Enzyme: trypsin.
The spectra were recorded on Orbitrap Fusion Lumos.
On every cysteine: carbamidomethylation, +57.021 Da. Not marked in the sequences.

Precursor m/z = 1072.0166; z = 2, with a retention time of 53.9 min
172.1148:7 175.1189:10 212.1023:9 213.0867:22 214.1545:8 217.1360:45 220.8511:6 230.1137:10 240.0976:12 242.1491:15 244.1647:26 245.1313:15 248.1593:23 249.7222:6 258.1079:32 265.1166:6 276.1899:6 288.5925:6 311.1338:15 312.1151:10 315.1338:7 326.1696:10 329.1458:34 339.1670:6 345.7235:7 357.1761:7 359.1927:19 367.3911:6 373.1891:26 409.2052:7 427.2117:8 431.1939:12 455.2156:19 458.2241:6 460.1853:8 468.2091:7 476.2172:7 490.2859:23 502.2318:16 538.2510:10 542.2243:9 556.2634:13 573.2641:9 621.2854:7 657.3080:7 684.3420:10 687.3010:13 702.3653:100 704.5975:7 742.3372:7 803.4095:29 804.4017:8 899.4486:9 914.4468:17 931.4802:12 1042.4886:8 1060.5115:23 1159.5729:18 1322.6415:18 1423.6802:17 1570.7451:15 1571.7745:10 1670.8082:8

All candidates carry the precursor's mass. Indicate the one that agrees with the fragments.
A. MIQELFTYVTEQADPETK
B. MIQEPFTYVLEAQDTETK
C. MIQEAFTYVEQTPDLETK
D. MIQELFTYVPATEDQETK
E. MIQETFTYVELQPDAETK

(C)
Ion types: b and y; matched: 4 for A, 4 for B, 14 for C, 4 for D and 4 for E.

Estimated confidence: 99%
Marked peaks: 212.10 -> int(QT-H2O), 213.09 -> int(PD), 214.15 -> int(IQ-CO), 217.14 -> a2, 230.11 -> int(QT), 240.10 -> int(QE-H2O), 242.15 -> int(IQ), 245.13 -> b2, 248.16 -> y2, 258.11 -> int(QE), 265.12 -> int(TY), 311.13 -> int(QEA-H2O), 326.17 -> int(PDL), 329.15 -> int(QEA), 339.17 -> int(VEQ-H2O), 357.18 -> int(VEQ), 359.19 -> y3-H2O, 373.19 -> b3, 458.22 -> int(VEQT), 490.29 -> y4, 502.23 -> b4, 573.26 -> b5, 702.37 -> y6, 803.41 -> y7, 914.45 -> y8-NH3, 931.48 -> y8, 1042.49 -> y9-H2O, 1060.51 -> y9, 1159.57 -> y10, 1322.64 -> y11, 1423.68 -> y12, 1570.75 -> y13